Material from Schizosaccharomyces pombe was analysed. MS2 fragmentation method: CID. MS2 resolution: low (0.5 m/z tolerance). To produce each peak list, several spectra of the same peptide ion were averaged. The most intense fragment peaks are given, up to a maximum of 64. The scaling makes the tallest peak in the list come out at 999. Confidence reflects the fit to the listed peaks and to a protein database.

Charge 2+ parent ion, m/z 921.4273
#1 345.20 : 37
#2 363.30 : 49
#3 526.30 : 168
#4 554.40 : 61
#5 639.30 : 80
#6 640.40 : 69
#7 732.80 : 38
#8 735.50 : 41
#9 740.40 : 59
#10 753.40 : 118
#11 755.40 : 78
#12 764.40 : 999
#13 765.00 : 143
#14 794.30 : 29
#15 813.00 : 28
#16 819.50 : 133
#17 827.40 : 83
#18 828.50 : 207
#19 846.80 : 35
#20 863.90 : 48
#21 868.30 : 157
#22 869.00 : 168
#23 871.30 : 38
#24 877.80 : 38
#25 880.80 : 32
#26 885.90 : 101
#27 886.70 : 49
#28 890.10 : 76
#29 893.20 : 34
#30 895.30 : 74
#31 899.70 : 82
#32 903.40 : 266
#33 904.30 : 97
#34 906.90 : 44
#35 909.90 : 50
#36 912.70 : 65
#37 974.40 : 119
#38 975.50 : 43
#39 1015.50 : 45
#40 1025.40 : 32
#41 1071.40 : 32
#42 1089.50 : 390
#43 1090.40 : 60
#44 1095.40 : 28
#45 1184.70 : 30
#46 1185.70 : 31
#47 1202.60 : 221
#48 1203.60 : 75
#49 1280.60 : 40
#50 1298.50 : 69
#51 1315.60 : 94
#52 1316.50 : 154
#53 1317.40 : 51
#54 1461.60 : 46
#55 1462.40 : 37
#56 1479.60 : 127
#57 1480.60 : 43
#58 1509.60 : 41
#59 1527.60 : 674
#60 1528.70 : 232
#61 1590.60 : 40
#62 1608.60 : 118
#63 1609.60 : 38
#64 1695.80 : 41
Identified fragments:
| m/z | ion |
|---|---|
| 363.30 | y3 +ESK |
| 526.30 | y4 +Y |
| 639.30 | y5 +L |
| 740.40 | y6 +T |
| 827.40 | y7 +S |
| 974.40 | y8 +M[Oxidation] |
| 1089.50 | y9 +D |
| 1202.60 | y10 +L |
| 1315.60 | y11 +L |
| 1527.60 | y13 +PD |
| 764.40 | y13 2+ |
| 828.50 | y14 2+ +Q |
| 863.90 | y15 2+ +A |
| 753.40 | b7 |
| 868.30 | b8 +D |
| 1015.50 | b9 +M[Oxidation] |
| 1316.50 | b12 +STL |
| 1479.60 | b13 +Y |
| 1608.60 | b14 +E |
| 1695.80 | b15 +S |
| 345.20 | y3-H2O |
| 1071.40 | y9-H2O |
| 1509.60 | y13-H2O |
| 819.50 | y14-H2O 2+ |
| 735.50 | b7-H2O |
| 1461.60 | b13-H2O |
| 1590.60 | b14-H2O |
| 975.50 | y8 isotope |
| 1090.40 | y9 isotope |
| 1317.40 | b12 isotope |
| 1462.40 | b13-H2O isotope |
| 1480.60 | b13 isotope |
| 1528.70 | y13 isotope |
| 1609.60 | b14 isotope |
Top hit: DAQPDLLDM[Oxidation]STLYESK
Reliability: almost certain, 99%
Modifications: oxidation on M9; Chemical formula: C78H124N18O31S; Theoretical neutral mass: 1840.8401 Da